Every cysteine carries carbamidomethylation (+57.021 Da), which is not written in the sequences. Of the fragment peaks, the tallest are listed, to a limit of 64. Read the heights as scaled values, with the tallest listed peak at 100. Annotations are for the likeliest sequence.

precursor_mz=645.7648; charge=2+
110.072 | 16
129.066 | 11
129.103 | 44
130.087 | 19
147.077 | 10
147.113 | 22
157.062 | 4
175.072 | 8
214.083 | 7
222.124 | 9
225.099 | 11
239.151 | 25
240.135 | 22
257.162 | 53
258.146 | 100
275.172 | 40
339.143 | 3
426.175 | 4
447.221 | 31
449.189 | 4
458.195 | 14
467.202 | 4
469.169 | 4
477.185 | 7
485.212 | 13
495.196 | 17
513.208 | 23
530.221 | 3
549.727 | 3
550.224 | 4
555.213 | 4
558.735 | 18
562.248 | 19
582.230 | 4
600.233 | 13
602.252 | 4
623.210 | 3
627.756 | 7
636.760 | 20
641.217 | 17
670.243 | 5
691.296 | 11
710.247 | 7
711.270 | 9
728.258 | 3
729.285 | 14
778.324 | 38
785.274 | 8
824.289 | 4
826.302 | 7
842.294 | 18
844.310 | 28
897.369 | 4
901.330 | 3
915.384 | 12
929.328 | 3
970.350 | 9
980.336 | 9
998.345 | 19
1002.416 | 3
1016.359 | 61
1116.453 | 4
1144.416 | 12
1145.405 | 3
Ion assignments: y(1) at 147.113, y(2) at 275.172, y(4) at 447.221, y(5) at 562.248, y(6) at 691.296, y(7) at 778.324, y(8) at 915.384, y(8)++ at 458.195, y(9) at 1002.416, y(10)++ at 530.221, y(11) at 1116.453, y(11)++ at 558.735, y(12)++ at 602.252, b(2) at 175.072, b(6) at 513.208, b(8) at 729.285, b(9) at 844.310, b(10) at 901.330, b(11) at 1016.359, b(12) at 1144.416, y(1)-H2O at 129.103, y(1)-NH3 at 130.087, y(2)-H2O at 257.162, y(2)-NH3 at 258.146, y(8)-H2O at 897.369, y(8)-H2O++ at 449.189, y(11)-H2O++ at 549.727, y(11)-NH3++ at 550.224, b(2)-H2O at 157.062, b(3)-H2O at 214.083, b(6)-H2O at 495.196, b(7)-H2O at 582.230, b(8)-H2O at 711.270, b(9)-H2O at 826.302, b(11)-H2O at 998.345, a(2) at 147.077, a(6) at 485.212, p-H2O++ at 636.760, int(SH) at 225.099, int(GGSH) at 339.143, int(HSED) at 469.169, imm. H at 110.072
Candidates: {"SSGGSHSEDGDQK": "99%"}
PTMs: none | Molecular formula: C48H75N17O25 | Calculated monoisotopic mass: 1289.5120 Da | Error: +2.4 ppm | Bonds covered: 12 of 12 | Protein match: Serine/threonine-protein phosphatase 6 regulatory subunit 2 (PPP6R2, O75170) | Position in protein: 824-836

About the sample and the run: The sample originates from Homo sapiens. Acquired with HCD fragmentation.